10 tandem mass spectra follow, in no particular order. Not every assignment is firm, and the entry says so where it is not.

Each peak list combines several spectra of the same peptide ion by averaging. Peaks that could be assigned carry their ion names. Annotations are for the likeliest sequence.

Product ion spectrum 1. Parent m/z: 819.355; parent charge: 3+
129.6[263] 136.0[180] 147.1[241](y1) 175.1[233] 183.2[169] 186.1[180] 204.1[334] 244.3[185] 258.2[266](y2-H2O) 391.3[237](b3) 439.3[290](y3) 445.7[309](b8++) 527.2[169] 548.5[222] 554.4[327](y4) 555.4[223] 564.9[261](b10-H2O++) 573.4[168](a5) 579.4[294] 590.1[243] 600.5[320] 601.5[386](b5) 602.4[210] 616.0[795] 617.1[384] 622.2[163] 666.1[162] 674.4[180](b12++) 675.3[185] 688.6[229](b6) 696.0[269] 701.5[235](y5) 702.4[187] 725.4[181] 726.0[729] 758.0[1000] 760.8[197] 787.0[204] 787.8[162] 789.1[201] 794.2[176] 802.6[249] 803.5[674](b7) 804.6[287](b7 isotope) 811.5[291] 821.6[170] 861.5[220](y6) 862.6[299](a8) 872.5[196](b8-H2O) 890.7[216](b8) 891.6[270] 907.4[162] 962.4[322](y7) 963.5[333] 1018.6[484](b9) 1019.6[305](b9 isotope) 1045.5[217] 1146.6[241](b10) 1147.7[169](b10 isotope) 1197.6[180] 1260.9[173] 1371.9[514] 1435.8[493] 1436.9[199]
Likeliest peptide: FSRPISDSQQNSM(ox)TC(cam)FDYEK (prob. 0.99)
Chemical formula: C103H154N28O38S2 | Calculated monoisotopic mass: 2455.0420 Da | Matched intensity: 36% | Bonds covered: 14 of 19 | Stretches of unproven order: F1-R3, P4-I5, N11-S12, Y18-E19

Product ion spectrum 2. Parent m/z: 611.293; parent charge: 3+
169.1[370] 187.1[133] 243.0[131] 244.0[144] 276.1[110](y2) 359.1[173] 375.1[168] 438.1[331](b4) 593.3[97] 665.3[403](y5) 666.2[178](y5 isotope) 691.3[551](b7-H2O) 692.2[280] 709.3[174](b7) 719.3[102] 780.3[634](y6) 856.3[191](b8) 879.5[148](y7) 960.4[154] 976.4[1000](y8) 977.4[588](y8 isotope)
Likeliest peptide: HNGEIGTM(ox)PVDEFITR (prob. 0.90)
Chemical formula: C78H122N22O27S | Calculated monoisotopic mass: 1830.8570 Da | Matched intensity: 71% | Bonds covered: 7 of 15 | Stretches of unproven order: H1-E4, I5-T7, E12-I14, T15-R16

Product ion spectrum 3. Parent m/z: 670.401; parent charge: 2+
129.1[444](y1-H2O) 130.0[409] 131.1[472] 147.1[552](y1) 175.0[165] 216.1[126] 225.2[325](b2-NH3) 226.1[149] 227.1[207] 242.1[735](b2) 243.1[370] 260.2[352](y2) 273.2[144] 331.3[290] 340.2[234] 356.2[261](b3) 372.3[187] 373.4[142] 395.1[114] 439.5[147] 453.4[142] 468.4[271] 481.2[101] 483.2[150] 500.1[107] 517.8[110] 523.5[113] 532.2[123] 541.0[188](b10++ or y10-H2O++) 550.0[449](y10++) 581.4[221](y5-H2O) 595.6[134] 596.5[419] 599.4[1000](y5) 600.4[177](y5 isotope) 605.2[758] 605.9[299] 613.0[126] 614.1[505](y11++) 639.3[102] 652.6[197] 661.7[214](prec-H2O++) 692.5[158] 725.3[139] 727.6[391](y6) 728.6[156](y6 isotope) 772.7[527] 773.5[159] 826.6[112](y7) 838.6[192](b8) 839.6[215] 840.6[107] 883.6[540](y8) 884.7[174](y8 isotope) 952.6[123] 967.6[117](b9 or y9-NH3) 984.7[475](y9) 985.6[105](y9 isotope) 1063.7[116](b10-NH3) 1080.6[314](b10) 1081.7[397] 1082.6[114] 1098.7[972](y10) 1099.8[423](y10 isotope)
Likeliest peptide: IQNTGVKPEILK (prob. 0.99)
Chemical formula: C60H106N16O18 | Calculated monoisotopic mass: 1338.7871 Da | Matched intensity: 54% | Bonds covered: 10 of 11 | Stretches of unproven order: E9-I10

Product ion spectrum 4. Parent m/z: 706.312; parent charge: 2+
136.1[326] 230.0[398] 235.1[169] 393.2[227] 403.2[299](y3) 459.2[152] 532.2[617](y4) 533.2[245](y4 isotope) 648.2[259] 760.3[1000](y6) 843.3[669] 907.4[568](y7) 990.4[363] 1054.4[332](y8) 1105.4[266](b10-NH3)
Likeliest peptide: GANDFM(ox)LDEIDR (prob. 0.90)
Chemical formula: C58H90N16O23S | Calculated monoisotopic mass: 1410.6085 Da | Matched intensity: 56% | Bonds covered: 5 of 11 | Stretches of unproven order: G1-D4, L7-D8, I10-R12

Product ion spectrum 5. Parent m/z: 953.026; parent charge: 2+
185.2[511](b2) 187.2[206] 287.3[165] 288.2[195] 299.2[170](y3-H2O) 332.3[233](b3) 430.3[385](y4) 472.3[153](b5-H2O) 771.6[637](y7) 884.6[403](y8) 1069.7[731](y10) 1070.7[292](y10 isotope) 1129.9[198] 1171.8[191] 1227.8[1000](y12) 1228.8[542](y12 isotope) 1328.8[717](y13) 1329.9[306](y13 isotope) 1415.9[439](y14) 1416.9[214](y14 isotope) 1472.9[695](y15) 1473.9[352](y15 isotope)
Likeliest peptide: LAFTGSTGTGQIVLELAAR (prob. 0.99)
Chemical formula: C84H141N23O27 | Calculated monoisotopic mass: 1904.0367 Da | Matched intensity: 89% | Bonds covered: 10 of 18 | Stretches of unproven order: L1-A2, G8-T9, G10-Q11, V13-E15, L16-R19

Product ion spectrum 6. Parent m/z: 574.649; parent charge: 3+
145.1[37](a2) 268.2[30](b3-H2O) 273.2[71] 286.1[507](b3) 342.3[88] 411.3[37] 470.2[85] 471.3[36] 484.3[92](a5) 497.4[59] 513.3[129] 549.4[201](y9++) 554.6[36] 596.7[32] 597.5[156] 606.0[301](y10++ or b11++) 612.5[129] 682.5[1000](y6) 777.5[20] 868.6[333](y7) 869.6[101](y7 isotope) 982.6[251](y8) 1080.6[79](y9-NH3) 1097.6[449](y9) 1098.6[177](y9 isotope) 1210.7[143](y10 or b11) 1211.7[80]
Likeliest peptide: GDILLLDNWAVLHSR (prob. 0.99)
Chemical formula: C78H124N22O22 | Calculated monoisotopic mass: 1720.9261 Da | Matched intensity: 79% | Bonds covered: 5 of 14 | Stretches of unproven order: G1-I3, A10-R15

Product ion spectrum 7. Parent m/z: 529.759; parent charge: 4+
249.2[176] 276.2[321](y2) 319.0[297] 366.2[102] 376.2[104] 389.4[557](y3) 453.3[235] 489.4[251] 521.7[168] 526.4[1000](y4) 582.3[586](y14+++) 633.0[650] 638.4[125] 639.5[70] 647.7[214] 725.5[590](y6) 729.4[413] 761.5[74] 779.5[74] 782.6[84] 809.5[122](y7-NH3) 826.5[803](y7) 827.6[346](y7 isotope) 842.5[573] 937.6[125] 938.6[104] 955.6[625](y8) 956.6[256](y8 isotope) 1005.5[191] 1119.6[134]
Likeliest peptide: GVSEVHEM(ox)LYETAQHLTR (prob. 0.90)
Chemical formula: C90H142N26O31S | Calculated monoisotopic mass: 2115.0055 Da | Matched intensity: 56% | Bonds covered: 7 of 17 | Stretches of unproven order: G1-E4, V5-Y10, A13-Q14, T17-R18

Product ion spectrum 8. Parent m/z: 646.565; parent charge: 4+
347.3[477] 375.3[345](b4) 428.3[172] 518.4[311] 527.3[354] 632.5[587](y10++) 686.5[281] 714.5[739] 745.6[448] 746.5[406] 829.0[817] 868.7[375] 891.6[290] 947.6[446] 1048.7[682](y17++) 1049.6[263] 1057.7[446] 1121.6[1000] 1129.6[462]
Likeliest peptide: FGAVLENVVFDEHTREVDYTDK (prob. 0.60) / another sequence or form (prob. 0.40)

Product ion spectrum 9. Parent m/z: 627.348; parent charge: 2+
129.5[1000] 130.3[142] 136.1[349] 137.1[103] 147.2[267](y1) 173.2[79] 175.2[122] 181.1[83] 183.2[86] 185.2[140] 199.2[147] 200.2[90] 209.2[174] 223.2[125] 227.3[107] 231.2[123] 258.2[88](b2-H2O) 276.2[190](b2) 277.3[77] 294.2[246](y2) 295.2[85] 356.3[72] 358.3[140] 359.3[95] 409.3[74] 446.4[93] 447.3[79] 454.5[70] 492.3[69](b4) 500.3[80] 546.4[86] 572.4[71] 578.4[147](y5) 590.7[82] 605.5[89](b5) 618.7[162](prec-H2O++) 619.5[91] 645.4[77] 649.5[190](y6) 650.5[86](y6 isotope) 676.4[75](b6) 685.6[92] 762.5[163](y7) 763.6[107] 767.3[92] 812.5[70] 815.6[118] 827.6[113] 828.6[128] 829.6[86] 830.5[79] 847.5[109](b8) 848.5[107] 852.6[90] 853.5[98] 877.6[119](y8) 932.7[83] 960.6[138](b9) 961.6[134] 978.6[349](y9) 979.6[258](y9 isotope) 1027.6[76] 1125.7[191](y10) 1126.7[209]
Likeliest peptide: KFTDLAGNIFK (prob. 0.99)
Chemical formula: C59H92N14O16 | Calculated monoisotopic mass: 1252.6816 Da | Matched intensity: 33% | Bonds covered: 9 of 10 | Stretches of unproven order: G7-N8

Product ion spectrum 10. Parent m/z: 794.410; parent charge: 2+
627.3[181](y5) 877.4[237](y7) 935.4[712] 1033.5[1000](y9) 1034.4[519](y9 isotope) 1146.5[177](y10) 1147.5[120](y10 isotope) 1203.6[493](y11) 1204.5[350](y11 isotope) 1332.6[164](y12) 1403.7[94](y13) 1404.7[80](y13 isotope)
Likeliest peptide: LAAEGLVGSYIHDSR (prob. 0.99)
Chemical formula: C69H110N20O23 | Calculated monoisotopic mass: 1586.8053 Da | Matched intensity: 83% | Bonds covered: 7 of 14 | Stretches of unproven order: L1-A2, V7-G8, S9-Y10, I11-R15

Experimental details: The sample comes from Zea mays. Frag. method: HCD. Fragment masses are of low resolution, good to about 0.5 m/z.